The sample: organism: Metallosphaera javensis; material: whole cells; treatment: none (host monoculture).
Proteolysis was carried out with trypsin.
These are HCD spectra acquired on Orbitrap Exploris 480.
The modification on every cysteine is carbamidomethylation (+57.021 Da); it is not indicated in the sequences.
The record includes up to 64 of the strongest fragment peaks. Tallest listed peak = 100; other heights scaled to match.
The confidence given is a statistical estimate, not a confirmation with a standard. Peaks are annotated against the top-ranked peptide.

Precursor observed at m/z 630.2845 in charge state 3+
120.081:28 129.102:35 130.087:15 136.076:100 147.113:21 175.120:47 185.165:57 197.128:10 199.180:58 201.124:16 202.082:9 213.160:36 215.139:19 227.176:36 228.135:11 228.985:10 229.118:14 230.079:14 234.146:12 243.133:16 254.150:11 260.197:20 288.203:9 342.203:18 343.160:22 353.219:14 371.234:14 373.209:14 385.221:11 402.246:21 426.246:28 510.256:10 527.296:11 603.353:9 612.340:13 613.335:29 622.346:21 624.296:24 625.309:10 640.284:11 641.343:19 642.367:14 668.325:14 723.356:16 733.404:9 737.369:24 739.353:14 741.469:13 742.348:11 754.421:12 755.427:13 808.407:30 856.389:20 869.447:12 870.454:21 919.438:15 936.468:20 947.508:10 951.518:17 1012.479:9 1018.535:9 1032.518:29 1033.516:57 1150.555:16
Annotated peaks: 136.08 (Imm-Y); 129.10 (y1-H2O); 120.08 (Imm-F); 624.30 (b7); 147.11 (y1); 856.39 (y8); 723.36 (b8); 130.09 (y1-NH3); 668.33 (y6); 234.15 (y2); 510.26 (y4)
Peptide call: MGHAGAVVYM[Oxidation]GMGTFESK
P(correct): 0.85
Alternatives: none found
PTMs: oxidation on M10
Calculated monoisotopic mass: 1887.8318 Da
Precursor error: -0.0 ppm
Bond coverage: 7 of 17
Precursor neutral mass: 1887.832 Da
Residues the ladder does not order: M1-V7, Y9-M10, G11-M12, G13-T14, F15-E16